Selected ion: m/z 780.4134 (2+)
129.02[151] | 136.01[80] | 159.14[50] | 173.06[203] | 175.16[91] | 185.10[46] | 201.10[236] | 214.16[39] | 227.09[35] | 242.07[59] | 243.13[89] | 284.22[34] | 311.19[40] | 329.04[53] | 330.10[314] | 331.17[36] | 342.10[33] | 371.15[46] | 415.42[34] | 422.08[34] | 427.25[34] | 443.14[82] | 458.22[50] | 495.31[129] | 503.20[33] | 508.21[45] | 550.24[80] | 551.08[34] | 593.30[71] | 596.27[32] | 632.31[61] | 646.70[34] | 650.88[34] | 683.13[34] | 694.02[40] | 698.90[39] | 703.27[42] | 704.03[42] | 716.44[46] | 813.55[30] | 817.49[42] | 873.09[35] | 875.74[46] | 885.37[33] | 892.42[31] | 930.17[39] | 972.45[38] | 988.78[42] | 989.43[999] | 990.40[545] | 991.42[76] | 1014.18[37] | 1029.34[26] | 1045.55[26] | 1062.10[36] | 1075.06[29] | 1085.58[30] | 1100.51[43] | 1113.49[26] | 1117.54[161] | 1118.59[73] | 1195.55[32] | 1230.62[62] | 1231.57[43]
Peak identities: y1 +R = 175.16; y5 = 593.30; y8 +NNA = 892.42; y9 +P = 989.43; y9^2 = 495.31; y10 +Q = 1117.54; y11 +L = 1230.62; b2 +SL = 201.10; b3 +E = 330.10; b4 +L = 443.14; y9-NH3 = 972.45; y10-NH3 = 1100.51; y10-H2O^2 = 550.24; a2 = 173.06; y9 M+1 = 990.40; y10 M+1 = 1118.59; y11 M+1 = 1231.57
Potential peptides:
1. SLELQPNNASAFLR (prob. 0.99)
Mods: none | Elemental formula: C68H110N20O22 | Calculated mass: 1558.8104 Da | Mass error: +1.2 ppm | Matched intensity: 61% | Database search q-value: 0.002 | Neutral mass: 1558.812 Da | Order not shown by the fragments: S1-L2, N7-A9, S10-L13

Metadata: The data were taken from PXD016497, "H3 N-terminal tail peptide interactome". Origin (species): Xenopus laevis. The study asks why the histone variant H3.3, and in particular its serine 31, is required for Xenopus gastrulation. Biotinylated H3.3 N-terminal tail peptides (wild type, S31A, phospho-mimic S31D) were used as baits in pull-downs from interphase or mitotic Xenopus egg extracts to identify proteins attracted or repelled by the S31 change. Experimental condition: material: egg extract; extract: biotinylated H3.3 N-terminal tail peptide pull-down, streptavidin beads. The proteins underwent trypsin digestion. Data were collected with HCD fragmentation on Orbitrap Fusion. Fragment tolerance: 0.5 m/z.